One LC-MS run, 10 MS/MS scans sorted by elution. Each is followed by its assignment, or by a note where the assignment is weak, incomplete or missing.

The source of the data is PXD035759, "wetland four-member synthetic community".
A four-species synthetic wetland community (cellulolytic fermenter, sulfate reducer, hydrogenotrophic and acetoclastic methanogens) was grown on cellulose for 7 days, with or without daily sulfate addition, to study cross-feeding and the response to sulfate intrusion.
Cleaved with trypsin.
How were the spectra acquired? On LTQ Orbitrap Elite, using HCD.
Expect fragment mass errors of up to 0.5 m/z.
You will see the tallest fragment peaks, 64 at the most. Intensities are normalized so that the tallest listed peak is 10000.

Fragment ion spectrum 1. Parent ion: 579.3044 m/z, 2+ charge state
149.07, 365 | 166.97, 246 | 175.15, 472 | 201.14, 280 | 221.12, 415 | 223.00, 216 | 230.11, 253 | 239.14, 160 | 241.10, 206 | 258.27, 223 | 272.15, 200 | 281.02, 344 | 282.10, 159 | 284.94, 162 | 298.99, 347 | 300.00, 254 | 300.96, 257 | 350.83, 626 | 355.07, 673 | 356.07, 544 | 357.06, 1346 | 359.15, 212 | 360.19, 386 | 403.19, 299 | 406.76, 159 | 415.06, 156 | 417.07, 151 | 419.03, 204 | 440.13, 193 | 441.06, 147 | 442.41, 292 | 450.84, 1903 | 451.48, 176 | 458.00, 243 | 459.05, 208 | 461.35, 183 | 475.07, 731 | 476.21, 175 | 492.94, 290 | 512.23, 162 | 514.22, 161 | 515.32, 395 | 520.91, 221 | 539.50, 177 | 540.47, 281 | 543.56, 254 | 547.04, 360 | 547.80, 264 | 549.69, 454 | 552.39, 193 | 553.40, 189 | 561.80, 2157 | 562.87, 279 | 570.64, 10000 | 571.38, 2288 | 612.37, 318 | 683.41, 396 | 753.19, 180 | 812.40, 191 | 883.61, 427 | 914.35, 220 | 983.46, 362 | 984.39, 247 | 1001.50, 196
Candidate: unidentified

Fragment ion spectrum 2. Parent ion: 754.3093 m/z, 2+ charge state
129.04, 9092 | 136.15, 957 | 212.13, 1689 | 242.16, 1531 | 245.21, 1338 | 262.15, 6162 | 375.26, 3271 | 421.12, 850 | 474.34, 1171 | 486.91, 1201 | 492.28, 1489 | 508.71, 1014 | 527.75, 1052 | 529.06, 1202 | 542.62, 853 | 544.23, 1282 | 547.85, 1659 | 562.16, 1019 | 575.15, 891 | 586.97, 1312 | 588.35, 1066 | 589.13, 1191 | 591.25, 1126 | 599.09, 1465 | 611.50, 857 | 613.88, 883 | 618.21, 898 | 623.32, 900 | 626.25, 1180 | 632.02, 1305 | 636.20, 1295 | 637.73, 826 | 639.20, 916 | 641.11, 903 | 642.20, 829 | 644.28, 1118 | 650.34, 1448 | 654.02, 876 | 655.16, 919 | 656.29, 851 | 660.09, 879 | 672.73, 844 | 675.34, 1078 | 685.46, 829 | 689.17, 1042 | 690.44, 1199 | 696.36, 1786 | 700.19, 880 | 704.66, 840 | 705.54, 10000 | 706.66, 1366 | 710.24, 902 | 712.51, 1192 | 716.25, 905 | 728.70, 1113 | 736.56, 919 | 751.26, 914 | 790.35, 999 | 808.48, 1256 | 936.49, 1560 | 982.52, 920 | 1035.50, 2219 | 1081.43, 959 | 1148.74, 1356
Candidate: none found

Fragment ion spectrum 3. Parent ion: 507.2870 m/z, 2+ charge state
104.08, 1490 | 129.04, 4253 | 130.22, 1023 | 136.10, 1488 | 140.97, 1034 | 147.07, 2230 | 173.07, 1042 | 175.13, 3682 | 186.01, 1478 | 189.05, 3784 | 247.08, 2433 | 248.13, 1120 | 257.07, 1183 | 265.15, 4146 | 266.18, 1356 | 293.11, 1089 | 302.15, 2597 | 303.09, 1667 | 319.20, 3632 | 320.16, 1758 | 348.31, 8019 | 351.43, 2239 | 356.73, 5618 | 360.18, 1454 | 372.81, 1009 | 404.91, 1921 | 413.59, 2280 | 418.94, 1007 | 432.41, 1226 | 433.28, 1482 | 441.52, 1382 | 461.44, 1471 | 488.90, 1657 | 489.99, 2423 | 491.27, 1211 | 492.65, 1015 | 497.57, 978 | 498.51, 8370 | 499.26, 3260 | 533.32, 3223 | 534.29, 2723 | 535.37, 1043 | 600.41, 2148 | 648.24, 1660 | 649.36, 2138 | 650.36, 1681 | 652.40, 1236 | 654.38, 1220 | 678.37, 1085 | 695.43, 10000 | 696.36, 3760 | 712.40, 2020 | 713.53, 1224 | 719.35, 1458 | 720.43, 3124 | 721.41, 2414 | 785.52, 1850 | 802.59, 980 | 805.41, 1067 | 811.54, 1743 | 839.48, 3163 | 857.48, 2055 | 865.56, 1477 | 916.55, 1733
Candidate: MGLPVRGQR [95%]
Modified residues: none
Molecular formula: C42H76N16O11S
Monoisotopic mass: 1012.5600 Da
Backbone bonds with an ion: 4 of 8
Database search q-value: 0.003
Protein match: Small ribosomal subunit protein uS13 (rpsM, B8I805)
Explained peaks:
104.08, 1490 (unknown) | 129.04, 4253 (unknown) | 130.22, 1023 (unknown) | 136.10, 1488 (unknown) | 140.97, 1034 (unknown) | 147.07, 2230 (unknown) | 173.07, 1042 (unknown) | 175.13, 3682 (y1) | 186.01, 1478 (unknown) | 189.05, 3784 (b2) | 247.08, 2433 (unknown) | 248.13, 1120 (unknown) | 257.07, 1183 (unknown) | 265.15, 4146 (unknown) | 266.18, 1356 (unknown) | 293.11, 1089 (unknown) | 302.15, 2597 (b3) | 303.09, 1667 (unknown) | 319.20, 3632 (unknown) | 320.16, 1758 (unknown) | 348.31, 8019 (unknown) | 351.43, 2239 (unknown) | 356.73, 5618 (y6++) | 360.18, 1454 (y3) | 372.81, 1009 (unknown) | 404.91, 1921 (unknown) | 413.59, 2280 (unknown) | 418.94, 1007 (unknown) | 432.41, 1226 (unknown) | 433.28, 1482 (unknown) | 441.52, 1382 (unknown) | 461.44, 1471 (unknown) | 488.90, 1657 (unknown) | 489.99, 2423 (unknown) | 491.27, 1211 (unknown) | 492.65, 1015 (unknown) | 497.57, 978 (unknown) | 498.51, 8370 (precursor-H2O++) | 499.26, 3260 (unknown) | 533.32, 3223 (unknown) | 534.29, 2723 (unknown) | 535.37, 1043 (unknown) | 600.41, 2148 (unknown) | 648.24, 1660 (unknown) | 649.36, 2138 (unknown) | 650.36, 1681 (unknown) | 652.40, 1236 (unknown) | 654.38, 1220 (b6) | 678.37, 1085 (unknown) | 695.43, 10000 (y6-NH3) | 696.36, 3760 (y6-NH3 M+1) | 712.40, 2020 (y6) | 713.53, 1224 (y6 M+1) | 719.35, 1458 (unknown) | 720.43, 3124 (unknown) | 721.41, 2414 (unknown) | 785.52, 1850 (unknown) | 802.59, 980 (unknown) | 805.41, 1067 (unknown) | 811.54, 1743 (unknown) | 839.48, 3163 (b8) | 857.48, 2055 (unknown) | 865.56, 1477 (unknown) | 916.55, 1733 (unknown)

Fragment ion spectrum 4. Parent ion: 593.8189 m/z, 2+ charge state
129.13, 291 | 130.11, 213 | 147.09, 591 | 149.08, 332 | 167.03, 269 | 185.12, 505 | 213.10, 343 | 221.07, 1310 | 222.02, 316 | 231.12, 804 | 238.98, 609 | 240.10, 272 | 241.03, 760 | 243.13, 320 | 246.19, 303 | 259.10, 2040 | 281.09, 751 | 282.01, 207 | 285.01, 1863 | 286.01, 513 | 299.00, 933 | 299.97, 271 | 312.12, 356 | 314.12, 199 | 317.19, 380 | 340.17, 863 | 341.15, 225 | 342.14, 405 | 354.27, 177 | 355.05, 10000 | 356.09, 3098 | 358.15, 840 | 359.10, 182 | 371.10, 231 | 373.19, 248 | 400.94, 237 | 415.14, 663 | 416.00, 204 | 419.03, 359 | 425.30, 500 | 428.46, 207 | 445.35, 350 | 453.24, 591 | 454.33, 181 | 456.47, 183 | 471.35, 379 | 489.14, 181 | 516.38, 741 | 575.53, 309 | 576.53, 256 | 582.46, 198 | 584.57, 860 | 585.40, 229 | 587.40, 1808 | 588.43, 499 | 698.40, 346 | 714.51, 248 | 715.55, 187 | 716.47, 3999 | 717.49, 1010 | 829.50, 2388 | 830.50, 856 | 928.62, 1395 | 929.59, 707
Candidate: EEADAILGQLK [45%]; or another sequence or form [55%]
Explained peaks:
129.13, 291 (y1-H2O) | 130.11, 213 (unknown) | 147.09, 591 (y1) | 149.08, 332 (unknown) | 167.03, 269 (unknown) | 185.12, 505 (unknown) | 213.10, 343 (unknown) | 221.07, 1310 (unknown) | 222.02, 316 (unknown) | 231.12, 804 (a2) | 238.98, 609 (unknown) | 240.10, 272 (unknown) | 241.03, 760 (b2-H2O) | 243.13, 320 (y2-NH3) | 246.19, 303 (unknown) | 259.10, 2040 (b2) | 281.09, 751 (unknown) | 282.01, 207 (unknown) | 285.01, 1863 (unknown) | 286.01, 513 (unknown) | 299.00, 933 (unknown) | 299.97, 271 (unknown) | 312.12, 356 (b3-H2O) | 314.12, 199 (unknown) | 317.19, 380 (unknown) | 340.17, 863 (unknown) | 341.15, 225 (unknown) | 342.14, 405 (unknown) | 354.27, 177 (unknown) | 355.05, 10000 (unknown) | 356.09, 3098 (unknown) | 358.15, 840 (unknown) | 359.10, 182 (unknown) | 371.10, 231 (unknown) | 373.19, 248 (unknown) | 400.94, 237 (unknown) | 415.14, 663 (unknown) | 416.00, 204 (unknown) | 419.03, 359 (unknown) | 425.30, 500 (unknown) | 428.46, 207 (unknown) | 445.35, 350 (unknown) | 453.24, 591 (unknown) | 454.33, 181 (unknown) | 456.47, 183 (unknown) | 471.35, 379 (unknown) | 489.14, 181 (unknown) | 516.38, 741 (b5) | 575.53, 309 (unknown) | 576.53, 256 (unknown) | 582.46, 198 (unknown) | 584.57, 860 (precursor-H2O++) | 585.40, 229 (unknown) | 587.40, 1808 (unknown) | 588.43, 499 (unknown) | 698.40, 346 (unknown) | 714.51, 248 (unknown) | 715.55, 187 (unknown) | 716.47, 3999 (unknown) | 717.49, 1010 (unknown) | 829.50, 2388 (unknown) | 830.50, 856 (unknown) | 928.62, 1395 (y9) | 929.59, 707 (y9 M+1)

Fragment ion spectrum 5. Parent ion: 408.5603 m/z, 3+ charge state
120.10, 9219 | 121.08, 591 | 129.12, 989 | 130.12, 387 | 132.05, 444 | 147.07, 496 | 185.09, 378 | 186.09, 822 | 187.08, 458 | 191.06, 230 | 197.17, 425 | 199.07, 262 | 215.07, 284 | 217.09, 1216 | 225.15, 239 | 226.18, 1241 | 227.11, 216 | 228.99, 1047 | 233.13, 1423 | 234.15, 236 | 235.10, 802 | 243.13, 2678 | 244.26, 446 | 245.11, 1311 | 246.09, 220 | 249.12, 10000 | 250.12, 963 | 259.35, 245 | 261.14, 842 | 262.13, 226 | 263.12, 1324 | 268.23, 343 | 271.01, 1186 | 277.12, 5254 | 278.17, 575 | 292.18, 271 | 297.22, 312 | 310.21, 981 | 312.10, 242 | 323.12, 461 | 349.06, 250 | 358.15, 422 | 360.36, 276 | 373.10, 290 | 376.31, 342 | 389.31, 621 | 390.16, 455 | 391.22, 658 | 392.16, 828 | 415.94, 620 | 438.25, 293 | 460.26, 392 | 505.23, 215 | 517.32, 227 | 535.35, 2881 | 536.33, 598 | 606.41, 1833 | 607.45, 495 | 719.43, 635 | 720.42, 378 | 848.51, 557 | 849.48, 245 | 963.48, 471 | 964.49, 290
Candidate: LFDEIAPKYK [99%]
Modified residues: none
Molecular formula: C59H90N12O16
Monoisotopic mass: 1222.6598 Da
Backbone bonds with an ion: 8 of 9
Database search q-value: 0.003
Protein match: Large ribosomal subunit protein bL17 (rplQ, B8I809)
Explained peaks:
120.10, 9219 (immonium F) | 121.08, 591 (unknown) | 129.12, 989 (y1-H2O) | 130.12, 387 (unknown) | 132.05, 444 (unknown) | 147.07, 496 (y1) | 185.09, 378 (unknown) | 186.09, 822 (unknown) | 187.08, 458 (unknown) | 191.06, 230 (unknown) | 197.17, 425 (unknown) | 199.07, 262 (unknown) | 215.07, 284 (unknown) | 217.09, 1216 (unknown) | 225.15, 239 (unknown) | 226.18, 1241 (unknown) | 227.11, 216 (unknown) | 228.99, 1047 (unknown) | 233.13, 1423 (a2) | 234.15, 236 (unknown) | 235.10, 802 (unknown) | 243.13, 2678 (b2-H2O) | 244.26, 446 (unknown) | 245.11, 1311 (unknown) | 246.09, 220 (unknown) | 249.12, 10000 (unknown) | 250.12, 963 (unknown) | 259.35, 245 (unknown) | 261.14, 842 (b2) | 262.13, 226 (unknown) | 263.12, 1324 (unknown) | 268.23, 343 (y4++) | 271.01, 1186 (unknown) | 277.12, 5254 (unknown) | 278.17, 575 (unknown) | 292.18, 271 (y2-H2O) | 297.22, 312 (unknown) | 310.21, 981 (y2) | 312.10, 242 (unknown) | 323.12, 461 (unknown) | 349.06, 250 (unknown) | 358.15, 422 (b3-H2O) | 360.36, 276 (y6++) | 373.10, 290 (unknown) | 376.31, 342 (b3) | 389.31, 621 (unknown) | 390.16, 455 (unknown) | 391.22, 658 (unknown) | 392.16, 828 (unknown) | 415.94, 620 (unknown) | 438.25, 293 (y3) | 460.26, 392 (unknown) | 505.23, 215 (b4) | 517.32, 227 (y4-H2O) | 535.35, 2881 (y4) | 536.33, 598 (y4 M+1) | 606.41, 1833 (y5) | 607.45, 495 (y5 M+1) | 719.43, 635 (y6) | 720.42, 378 (y6 M+1) | 848.51, 557 (y7) | 849.48, 245 (y7 M+1) | 963.48, 471 (y8) | 964.49, 290 (y8 M+1)

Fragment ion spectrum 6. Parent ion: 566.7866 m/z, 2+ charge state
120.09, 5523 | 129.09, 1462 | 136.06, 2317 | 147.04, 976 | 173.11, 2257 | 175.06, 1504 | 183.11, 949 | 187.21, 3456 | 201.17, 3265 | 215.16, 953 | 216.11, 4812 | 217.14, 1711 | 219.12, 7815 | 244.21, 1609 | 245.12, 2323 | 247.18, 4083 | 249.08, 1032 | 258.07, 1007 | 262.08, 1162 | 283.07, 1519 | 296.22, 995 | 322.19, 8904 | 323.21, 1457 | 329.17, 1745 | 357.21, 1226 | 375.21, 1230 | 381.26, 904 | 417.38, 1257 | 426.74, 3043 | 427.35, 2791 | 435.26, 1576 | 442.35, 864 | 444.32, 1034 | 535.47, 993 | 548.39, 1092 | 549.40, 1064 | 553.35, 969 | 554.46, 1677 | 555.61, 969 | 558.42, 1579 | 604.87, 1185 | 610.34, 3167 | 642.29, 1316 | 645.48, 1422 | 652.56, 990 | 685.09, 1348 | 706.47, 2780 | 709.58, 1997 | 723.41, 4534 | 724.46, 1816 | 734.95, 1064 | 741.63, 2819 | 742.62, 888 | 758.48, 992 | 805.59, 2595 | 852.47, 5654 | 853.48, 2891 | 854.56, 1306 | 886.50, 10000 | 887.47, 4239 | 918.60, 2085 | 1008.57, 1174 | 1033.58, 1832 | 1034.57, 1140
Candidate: VFYLNDYAK [98%]
Modified residues: none
Molecular formula: C55H77N11O15
Monoisotopic mass: 1131.5601 Da
Backbone bonds with an ion: 6 of 8
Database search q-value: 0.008
Protein match: ABC transporter related (Ccel_1248, B8I0M9)
Explained peaks:
120.09, 5523 (immonium F) | 129.09, 1462 (y1-H2O) | 136.06, 2317 (immonium Y) | 147.04, 976 (y1) | 173.11, 2257 (unknown) | 175.06, 1504 (unknown) | 183.11, 949 (unknown) | 187.21, 3456 (unknown) | 201.17, 3265 (y2-NH3) | 215.16, 953 (unknown) | 216.11, 4812 (unknown) | 217.14, 1711 (unknown) | 219.12, 7815 (a2) | 244.21, 1609 (unknown) | 245.12, 2323 (unknown) | 247.18, 4083 (b2) | 249.08, 1032 (unknown) | 258.07, 1007 (unknown) | 262.08, 1162 (unknown) | 283.07, 1519 (unknown) | 296.22, 995 (unknown) | 322.19, 8904 (unknown) | 323.21, 1457 (unknown) | 329.17, 1745 (unknown) | 357.21, 1226 (unknown) | 375.21, 1230 (unknown) | 381.26, 904 (y3) | 417.38, 1257 (unknown) | 426.74, 3043 (unknown) | 427.35, 2791 (unknown) | 435.26, 1576 (unknown) | 442.35, 864 (unknown) | 444.32, 1034 (unknown) | 535.47, 993 (unknown) | 548.39, 1092 (unknown) | 549.40, 1064 (unknown) | 553.35, 969 (unknown) | 554.46, 1677 (unknown) | 555.61, 969 (unknown) | 558.42, 1579 (unknown) | 604.87, 1185 (unknown) | 610.34, 3167 (y5) | 642.29, 1316 (unknown) | 645.48, 1422 (unknown) | 652.56, 990 (unknown) | 685.09, 1348 (unknown) | 706.47, 2780 (unknown) | 709.58, 1997 (unknown) | 723.41, 4534 (y6) | 724.46, 1816 (y6 M+1) | 734.95, 1064 (unknown) | 741.63, 2819 (unknown) | 742.62, 888 (unknown) | 758.48, 992 (unknown) | 805.59, 2595 (unknown) | 852.47, 5654 (unknown) | 853.48, 2891 (unknown) | 854.56, 1306 (unknown) | 886.50, 10000 (y7) | 887.47, 4239 (y7 M+1) | 918.60, 2085 (unknown) | 1008.57, 1174 (unknown) | 1033.58, 1832 (y8) | 1034.57, 1140 (y8 M+1)

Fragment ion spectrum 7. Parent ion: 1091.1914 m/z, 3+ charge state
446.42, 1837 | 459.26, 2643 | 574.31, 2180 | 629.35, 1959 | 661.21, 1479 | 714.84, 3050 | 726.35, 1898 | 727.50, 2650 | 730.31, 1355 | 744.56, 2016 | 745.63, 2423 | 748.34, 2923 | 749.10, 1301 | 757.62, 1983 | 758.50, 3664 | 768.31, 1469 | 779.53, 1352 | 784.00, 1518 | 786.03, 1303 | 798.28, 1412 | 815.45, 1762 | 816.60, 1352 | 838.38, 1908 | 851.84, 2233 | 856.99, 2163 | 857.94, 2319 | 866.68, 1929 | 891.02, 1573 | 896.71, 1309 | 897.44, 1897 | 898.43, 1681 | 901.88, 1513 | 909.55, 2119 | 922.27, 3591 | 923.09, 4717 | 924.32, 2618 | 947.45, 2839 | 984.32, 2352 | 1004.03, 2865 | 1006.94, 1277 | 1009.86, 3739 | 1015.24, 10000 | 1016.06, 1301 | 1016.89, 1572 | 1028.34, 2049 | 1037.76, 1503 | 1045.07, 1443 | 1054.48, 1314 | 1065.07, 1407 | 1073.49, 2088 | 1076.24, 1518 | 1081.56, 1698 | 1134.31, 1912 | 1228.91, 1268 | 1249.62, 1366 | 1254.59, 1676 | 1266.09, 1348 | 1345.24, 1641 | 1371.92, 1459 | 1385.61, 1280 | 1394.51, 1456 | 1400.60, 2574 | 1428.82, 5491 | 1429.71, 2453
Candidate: no reliable match

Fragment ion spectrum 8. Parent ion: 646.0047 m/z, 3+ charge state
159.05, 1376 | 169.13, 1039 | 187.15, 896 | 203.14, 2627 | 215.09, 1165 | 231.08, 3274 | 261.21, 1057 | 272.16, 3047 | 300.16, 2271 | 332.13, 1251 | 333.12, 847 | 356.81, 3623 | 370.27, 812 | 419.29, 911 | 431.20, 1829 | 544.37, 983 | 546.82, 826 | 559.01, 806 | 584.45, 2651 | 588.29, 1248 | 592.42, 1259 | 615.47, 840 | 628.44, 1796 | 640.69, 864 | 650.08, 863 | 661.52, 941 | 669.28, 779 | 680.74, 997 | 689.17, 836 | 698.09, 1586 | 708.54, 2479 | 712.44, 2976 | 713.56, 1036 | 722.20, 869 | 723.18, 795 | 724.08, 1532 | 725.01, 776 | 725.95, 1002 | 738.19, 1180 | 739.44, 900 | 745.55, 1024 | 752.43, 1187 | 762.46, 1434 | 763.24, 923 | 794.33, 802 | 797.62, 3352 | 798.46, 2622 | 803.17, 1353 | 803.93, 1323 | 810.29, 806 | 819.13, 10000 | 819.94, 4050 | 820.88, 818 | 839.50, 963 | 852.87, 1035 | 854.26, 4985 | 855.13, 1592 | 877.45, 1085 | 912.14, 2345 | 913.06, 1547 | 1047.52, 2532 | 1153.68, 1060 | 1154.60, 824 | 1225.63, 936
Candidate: LWFERYEEAPAIVANK [99%]
Modified residues: none
Molecular formula: C91H134N22O25
Monoisotopic mass: 1934.9890 Da
Backbone bonds with an ion: 11 of 15
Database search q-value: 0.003
Protein match: Elongation factor G (Ccel_2879, B8I873)
Explained peaks:
159.05, 1376 (immonium W) | 169.13, 1039 (unknown) | 187.15, 896 (unknown) | 203.14, 2627 (unknown) | 215.09, 1165 (unknown) | 231.08, 3274 (unknown) | 261.21, 1057 (y2) | 272.16, 3047 (a2) | 300.16, 2271 (b2) | 332.13, 1251 (y3) | 333.12, 847 (unknown) | 356.81, 3623 (y7++) | 370.27, 812 (unknown) | 419.29, 911 (a3) | 431.20, 1829 (y4) | 544.37, 983 (y5) | 546.82, 826 (unknown) | 559.01, 806 (unknown) | 584.45, 2651 (unknown) | 588.29, 1248 (unknown) | 592.42, 1259 (unknown) | 615.47, 840 (y6) | 628.44, 1796 (unknown) | 640.69, 864 (unknown) | 650.08, 863 (unknown) | 661.52, 941 (b10++) | 669.28, 779 (unknown) | 680.74, 997 (y12++) | 689.17, 836 (unknown) | 698.09, 1586 (unknown) | 708.54, 2479 (unknown) | 712.44, 2976 (y7) | 713.56, 1036 (y7 M+1) | 722.20, 869 (unknown) | 723.18, 795 (unknown) | 724.08, 1532 (unknown) | 725.01, 776 (unknown) | 725.95, 1002 (unknown) | 738.19, 1180 (unknown) | 739.44, 900 (unknown) | 745.55, 1024 (y13++) | 752.43, 1187 (unknown) | 762.46, 1434 (unknown) | 763.24, 923 (unknown) | 794.33, 802 (unknown) | 797.62, 3352 (unknown) | 798.46, 2622 (unknown) | 803.17, 1353 (b13++) | 803.93, 1323 (unknown) | 810.29, 806 (unknown) | 819.13, 10000 (y14++) | 819.94, 4050 (unknown) | 820.88, 818 (unknown) | 839.50, 963 (unknown) | 852.87, 1035 (unknown) | 854.26, 4985 (unknown) | 855.13, 1592 (unknown) | 877.45, 1085 (b6-H2O) | 912.14, 2345 (y15++) | 913.06, 1547 (unknown) | 1047.52, 2532 (unknown) | 1153.68, 1060 (b8) | 1154.60, 824 (b8 M+1) | 1225.63, 936 (unknown)

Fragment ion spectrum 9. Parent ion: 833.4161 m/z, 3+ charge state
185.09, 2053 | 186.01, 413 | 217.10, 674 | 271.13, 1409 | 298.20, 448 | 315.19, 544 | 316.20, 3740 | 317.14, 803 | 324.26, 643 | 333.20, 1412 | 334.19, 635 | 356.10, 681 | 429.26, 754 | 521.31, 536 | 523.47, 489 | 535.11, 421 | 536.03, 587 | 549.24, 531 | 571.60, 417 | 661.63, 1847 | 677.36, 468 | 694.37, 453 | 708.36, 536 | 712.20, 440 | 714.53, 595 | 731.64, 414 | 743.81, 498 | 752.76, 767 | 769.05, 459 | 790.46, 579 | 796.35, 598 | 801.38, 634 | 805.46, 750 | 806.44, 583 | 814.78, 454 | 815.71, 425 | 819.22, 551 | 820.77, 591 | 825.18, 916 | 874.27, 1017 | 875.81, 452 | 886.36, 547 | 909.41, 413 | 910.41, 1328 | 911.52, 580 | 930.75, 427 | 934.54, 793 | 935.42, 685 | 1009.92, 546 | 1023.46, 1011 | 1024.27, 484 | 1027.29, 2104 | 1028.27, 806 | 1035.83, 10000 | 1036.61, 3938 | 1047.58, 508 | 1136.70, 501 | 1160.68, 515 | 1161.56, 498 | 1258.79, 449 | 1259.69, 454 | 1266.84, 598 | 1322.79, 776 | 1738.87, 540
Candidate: ALMIPPEPQQQELLNNFSDWK [99%]
Modified residues: none
Molecular formula: C113H172N28O34S
Monoisotopic mass: 2497.2311 Da
Backbone bonds with an ion: 10 of 20
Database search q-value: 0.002
Protein match: SLH domain-containing protein (Ccel_0288, B8I595)
Explained peaks:
185.09, 2053 (b2) | 186.01, 413 (unknown) | 217.10, 674 (unknown) | 271.13, 1409 (unknown) | 298.20, 448 (b3-H2O) | 315.19, 544 (y2-H2O) | 316.20, 3740 (b3) | 317.14, 803 (unknown) | 324.26, 643 (unknown) | 333.20, 1412 (y2) | 334.19, 635 (unknown) | 356.10, 681 (unknown) | 429.26, 754 (b4) | 521.31, 536 (unknown) | 523.47, 489 (unknown) | 535.11, 421 (unknown) | 536.03, 587 (unknown) | 549.24, 531 (unknown) | 571.60, 417 (unknown) | 661.63, 1847 (unknown) | 677.36, 468 (unknown) | 694.37, 453 (unknown) | 708.36, 536 (unknown) | 712.20, 440 (unknown) | 714.53, 595 (unknown) | 731.64, 414 (unknown) | 743.81, 498 (unknown) | 752.76, 767 (unknown) | 769.05, 459 (unknown) | 790.46, 579 (unknown) | 796.35, 598 (y6) | 801.38, 634 (unknown) | 805.46, 750 (unknown) | 806.44, 583 (unknown) | 814.78, 454 (unknown) | 815.71, 425 (unknown) | 819.22, 551 (unknown) | 820.77, 591 (unknown) | 825.18, 916 (y13++) | 874.27, 1017 (y14++) | 875.81, 452 (unknown) | 886.36, 547 (unknown) | 909.41, 413 (unknown) | 910.41, 1328 (y7) | 911.52, 580 (y7 M+1) | 930.75, 427 (unknown) | 934.54, 793 (unknown) | 935.42, 685 (unknown) | 1009.92, 546 (unknown) | 1023.46, 1011 (y8) | 1024.27, 484 (y8 M+1) | 1027.29, 2104 (y17-NH3++) | 1028.27, 806 (unknown) | 1035.83, 10000 (y17++) | 1036.61, 3938 (unknown) | 1047.58, 508 (unknown) | 1136.70, 501 (y9) | 1160.68, 515 (unknown) | 1161.56, 498 (unknown) | 1258.79, 449 (unknown) | 1259.69, 454 (unknown) | 1266.84, 598 (unknown) | 1322.79, 776 (unknown) | 1738.87, 540 (unknown)

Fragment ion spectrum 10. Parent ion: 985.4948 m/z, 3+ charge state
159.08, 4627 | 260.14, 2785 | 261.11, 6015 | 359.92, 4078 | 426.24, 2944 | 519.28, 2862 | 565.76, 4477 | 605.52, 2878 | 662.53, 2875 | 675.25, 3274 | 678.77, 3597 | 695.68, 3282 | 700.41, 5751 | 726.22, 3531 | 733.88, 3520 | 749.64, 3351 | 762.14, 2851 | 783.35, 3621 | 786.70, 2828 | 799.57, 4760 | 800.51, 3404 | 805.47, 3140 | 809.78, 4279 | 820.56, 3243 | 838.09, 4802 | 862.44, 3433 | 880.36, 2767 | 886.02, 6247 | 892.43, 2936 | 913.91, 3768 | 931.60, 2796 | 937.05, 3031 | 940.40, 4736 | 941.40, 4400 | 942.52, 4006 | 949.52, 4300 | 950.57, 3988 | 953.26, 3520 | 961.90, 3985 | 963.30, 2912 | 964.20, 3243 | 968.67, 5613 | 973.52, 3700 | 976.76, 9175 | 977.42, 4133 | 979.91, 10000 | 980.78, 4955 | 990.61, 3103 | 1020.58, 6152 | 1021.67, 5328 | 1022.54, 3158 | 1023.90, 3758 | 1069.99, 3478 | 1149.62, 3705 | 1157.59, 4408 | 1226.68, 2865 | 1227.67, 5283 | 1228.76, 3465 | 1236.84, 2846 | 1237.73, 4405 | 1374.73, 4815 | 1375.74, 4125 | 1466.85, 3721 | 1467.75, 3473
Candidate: no peptide assigned